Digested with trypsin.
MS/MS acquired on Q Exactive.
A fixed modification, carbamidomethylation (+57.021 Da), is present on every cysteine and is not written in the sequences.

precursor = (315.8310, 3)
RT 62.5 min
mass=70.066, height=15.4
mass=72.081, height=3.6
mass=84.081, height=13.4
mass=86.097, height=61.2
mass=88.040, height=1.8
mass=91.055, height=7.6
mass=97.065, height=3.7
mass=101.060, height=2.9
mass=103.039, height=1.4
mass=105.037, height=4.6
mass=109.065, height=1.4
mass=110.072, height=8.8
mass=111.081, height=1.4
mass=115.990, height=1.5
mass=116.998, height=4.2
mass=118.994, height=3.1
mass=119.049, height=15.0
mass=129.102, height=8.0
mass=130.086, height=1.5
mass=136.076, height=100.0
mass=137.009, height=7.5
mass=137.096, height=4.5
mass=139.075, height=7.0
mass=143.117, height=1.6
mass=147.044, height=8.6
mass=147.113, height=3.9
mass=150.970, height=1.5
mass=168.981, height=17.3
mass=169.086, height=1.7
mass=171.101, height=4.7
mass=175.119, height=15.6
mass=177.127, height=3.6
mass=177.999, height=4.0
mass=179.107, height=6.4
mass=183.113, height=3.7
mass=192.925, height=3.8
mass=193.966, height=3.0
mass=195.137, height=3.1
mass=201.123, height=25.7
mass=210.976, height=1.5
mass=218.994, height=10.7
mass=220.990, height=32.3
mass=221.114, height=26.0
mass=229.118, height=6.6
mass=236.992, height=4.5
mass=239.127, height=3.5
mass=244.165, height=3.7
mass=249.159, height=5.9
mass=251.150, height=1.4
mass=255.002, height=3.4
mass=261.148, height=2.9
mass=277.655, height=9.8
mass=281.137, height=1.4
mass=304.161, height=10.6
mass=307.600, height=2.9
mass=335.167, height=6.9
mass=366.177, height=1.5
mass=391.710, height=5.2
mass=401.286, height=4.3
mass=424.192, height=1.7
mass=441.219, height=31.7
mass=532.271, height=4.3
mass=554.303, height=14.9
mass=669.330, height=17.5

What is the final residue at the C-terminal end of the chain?
R = arginine.

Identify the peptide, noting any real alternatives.
YLDIHER, probability 99%

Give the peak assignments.
- immonium L/I, 86.097
- immonium D, 88.040
- immonium H, 110.072
- immonium Y, 136.076
- y1, 175.119
- int(LD-CO), 201.123
- y3^2+, 221.114
- int(LD), 229.118
- a2, 249.159
- int(IH), 251.150
- y4^2+, 277.655
- y2, 304.161
- y5^2+, 335.167
- int(DIH), 366.177
- y6^2+, 391.710
- y3-NH3, 424.192
- y3, 441.219
- y4, 554.303
- y5, 669.330

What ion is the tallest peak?
m/z 136.076: immonium Y, the immonium ion of tyrosine.

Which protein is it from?
Mitochondrial import inner membrane translocase subunit Tim10 (Timm10, P62074, Rattus norvegicus), residues 58 to 64; it is shared, with other genes numbering 1.

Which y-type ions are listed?
y1, y2, y3, y4, y5 and y6.